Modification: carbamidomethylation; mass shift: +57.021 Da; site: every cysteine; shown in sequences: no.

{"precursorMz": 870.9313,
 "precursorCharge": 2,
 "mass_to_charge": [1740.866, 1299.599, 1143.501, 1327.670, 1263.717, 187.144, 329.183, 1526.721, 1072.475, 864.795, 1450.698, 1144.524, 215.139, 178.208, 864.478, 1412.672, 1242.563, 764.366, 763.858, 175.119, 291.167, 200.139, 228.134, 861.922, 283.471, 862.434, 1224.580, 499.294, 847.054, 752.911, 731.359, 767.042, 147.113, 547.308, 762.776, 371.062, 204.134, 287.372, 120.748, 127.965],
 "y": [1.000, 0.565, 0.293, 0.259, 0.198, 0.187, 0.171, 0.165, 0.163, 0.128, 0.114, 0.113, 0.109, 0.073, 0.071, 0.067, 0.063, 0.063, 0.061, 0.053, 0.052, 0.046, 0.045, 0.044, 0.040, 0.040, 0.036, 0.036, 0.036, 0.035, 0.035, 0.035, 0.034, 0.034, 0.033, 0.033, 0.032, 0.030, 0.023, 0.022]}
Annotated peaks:
y1 +K	147.113
y2 +G	204.134
y3 +S	291.167
y10	1072.475
y11 +A	1143.501
y12 +V	1242.563
y13 +G	1299.599
y14 +L	1412.672
y15 +N	1526.721
y15^2	763.858
b2 +TL	215.139
b3 +N	329.183
b5 +LG	499.294
b14	1450.698
y12-H2O	1224.580
a2	187.144
p-H2O^2	861.922
p-NH3^2	862.434
p	1740.866
internal-LN-CO	200.139
internal-LN	228.134
y15^2 M+1	764.366
Likeliest peptide: TLNLGVAGVNCVTESGK and a sodium ion in place of a proton (+21.982 Da), position not fixed by the fragments, 0.90
Source protein: thioredoxin-disulfide reductase (NADPH) (LOC113504568, A0A7E5WPX5)
Position in protein: 333-349
Organism: Trichoplusia ni
Measured neutral mass: 1739.848 Da

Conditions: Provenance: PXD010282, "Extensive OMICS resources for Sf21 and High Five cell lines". Organisms in this study: Spodoptera frugiperda and Trichoplusia ni. Experimental condition: strain: High Five; material: cells; extract: tryptic peptides, high pH reversed-phase prefractionated; method: MaxQuant Andromeda peak list, HCD FTMS. The sample was digested using trypsin. Processing: isotope clusters collapsed and converted to charge 1; other peaks left as measured.